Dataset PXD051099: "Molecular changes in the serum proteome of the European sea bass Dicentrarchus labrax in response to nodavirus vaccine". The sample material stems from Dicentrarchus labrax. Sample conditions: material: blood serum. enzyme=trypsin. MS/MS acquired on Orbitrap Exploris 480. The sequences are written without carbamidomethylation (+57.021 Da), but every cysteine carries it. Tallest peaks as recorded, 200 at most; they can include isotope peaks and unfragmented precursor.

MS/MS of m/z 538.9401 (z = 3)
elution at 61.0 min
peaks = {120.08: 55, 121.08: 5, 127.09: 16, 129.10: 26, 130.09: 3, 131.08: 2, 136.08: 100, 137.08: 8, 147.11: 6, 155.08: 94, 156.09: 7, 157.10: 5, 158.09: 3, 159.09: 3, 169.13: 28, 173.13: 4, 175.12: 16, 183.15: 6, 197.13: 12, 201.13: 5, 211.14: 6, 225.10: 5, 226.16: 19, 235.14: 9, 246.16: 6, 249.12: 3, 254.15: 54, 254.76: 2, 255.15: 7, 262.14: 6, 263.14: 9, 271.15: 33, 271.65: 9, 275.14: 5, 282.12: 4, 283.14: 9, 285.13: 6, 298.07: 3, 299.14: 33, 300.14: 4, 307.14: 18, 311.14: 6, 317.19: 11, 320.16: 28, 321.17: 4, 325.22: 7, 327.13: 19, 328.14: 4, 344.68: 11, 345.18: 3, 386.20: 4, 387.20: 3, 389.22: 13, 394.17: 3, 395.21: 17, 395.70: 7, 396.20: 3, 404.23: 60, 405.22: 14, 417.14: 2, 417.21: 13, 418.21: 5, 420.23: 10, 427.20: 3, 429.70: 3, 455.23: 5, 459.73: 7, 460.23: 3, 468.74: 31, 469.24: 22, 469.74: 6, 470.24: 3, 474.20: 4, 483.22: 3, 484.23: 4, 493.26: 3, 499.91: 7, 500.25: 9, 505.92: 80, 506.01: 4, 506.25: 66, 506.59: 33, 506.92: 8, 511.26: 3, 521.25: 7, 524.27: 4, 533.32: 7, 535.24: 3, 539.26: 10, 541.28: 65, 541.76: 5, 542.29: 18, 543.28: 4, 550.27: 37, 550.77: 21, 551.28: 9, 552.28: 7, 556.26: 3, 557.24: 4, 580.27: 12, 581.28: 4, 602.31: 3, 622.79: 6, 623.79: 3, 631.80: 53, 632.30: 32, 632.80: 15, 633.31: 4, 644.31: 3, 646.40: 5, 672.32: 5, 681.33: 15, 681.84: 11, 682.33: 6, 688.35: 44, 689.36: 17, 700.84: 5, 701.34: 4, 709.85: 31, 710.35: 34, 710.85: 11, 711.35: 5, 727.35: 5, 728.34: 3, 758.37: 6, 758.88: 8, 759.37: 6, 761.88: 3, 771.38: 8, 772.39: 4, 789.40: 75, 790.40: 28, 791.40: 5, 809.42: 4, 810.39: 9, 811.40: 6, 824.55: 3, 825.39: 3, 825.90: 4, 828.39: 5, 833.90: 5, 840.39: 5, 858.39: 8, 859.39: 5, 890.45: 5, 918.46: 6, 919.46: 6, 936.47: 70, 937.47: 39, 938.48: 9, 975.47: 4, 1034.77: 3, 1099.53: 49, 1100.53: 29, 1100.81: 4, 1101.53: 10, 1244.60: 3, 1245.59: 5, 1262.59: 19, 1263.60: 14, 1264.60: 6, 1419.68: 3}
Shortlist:
1. VPGVYYFTFHSAAR [99%]
Mass error: -0.4 ppm
Intensity explained: 85%
Backbone bonds with an ion: 13 of 13
Organism: Dicentrarchus labrax
Neutral mass: 1613.798 Da
Identified fragments:
- imm. Y, 136.08
- int PG, 155.08
- y13+++, 505.92
- y7, 789.40
- y8, 936.47
- y13+++ iso1, 506.25
- y5, 541.28
- y4, 404.23
- imm. F, 120.08
- b3, 254.15
- y10++, 631.80
- y9, 1099.53
- y6, 688.35
- y8 iso1, 937.47
- y9++, 550.27
- y12++ iso1, 710.35
- y5++, 271.15
- y13+++ iso2, 506.59
- int YY-CO, 299.14
- y10++ iso1, 632.30
- y12++, 709.85
- y8++, 468.74
- y9 iso1, 1100.53
- int GVY, 320.16
- a2, 169.13
- y7 iso1, 790.40
- int GV-CO, 129.10
- y8++ iso1, 469.24
- y9++ iso1, 550.77
- int YY, 327.13
- y10, 1262.59
- a3, 226.16
- y5 iso1, 542.29
- y6 iso1, 689.36
- y7++, 395.21
- y1, 175.12
- int PG-CO, 127.09
- y11++, 681.33
- y10++ iso2, 632.80
- y10 iso1, 1263.60
- int PGVY, 417.21
- b2, 197.13
- int PGVYY, 580.27
- y3, 317.19
- y11++ iso1, 681.84
- y12++ iso2, 710.85
- y6++, 344.68
- y9 iso2, 1101.53
- y5++ iso1, 271.65
- int VY-CO, 235.14
- y9++ iso2, 551.28
- int YF-CO, 283.14
- int VY, 263.14
- y13+++ iso3, 506.92
- imm. Y iso1, 137.08
- y13++ iso1, 758.88
- y7++ iso1, 395.70
- y8-H2O++, 459.73
- b3 iso1, 255.15
- int PG iso1, 156.09
- y8-H2O, 918.46
- y10 iso2, 1264.60
- y8-H2O iso1, 919.46
- y13++, 758.37
- y8++ iso2, 469.74
- int FH, 285.13
- y5-H2O++, 262.14
- int YF, 311.14
- y2, 246.16
- y11++ iso2, 682.33
- y10-H2O++, 622.79
- y13++ iso2, 759.37
- int HS, 225.10
- y9-NH3++, 541.76
- imm. F iso1, 121.08
- int GV, 157.10
- y11-H2O++, 672.32
- y12-H2O++, 700.84
- y12++ iso3, 711.35
- int PGVY iso1, 418.21
- y7 iso2, 791.40
- int PGVYYF, 727.35
- int YY-CO iso1, 300.14
- int YY iso1, 328.14
- y10++ iso3, 633.31
- int GVY iso1, 321.17
- int YYF, 474.20
- y7-H2O++, 386.20
- y12-H2O++ iso1, 701.34
- int FT, 249.12
- int GVYY, 483.22
- y8++ iso3, 470.24
- y1-NH3, 158.09
- y7++ iso2, 396.20
- y8-H2O++ iso1, 460.23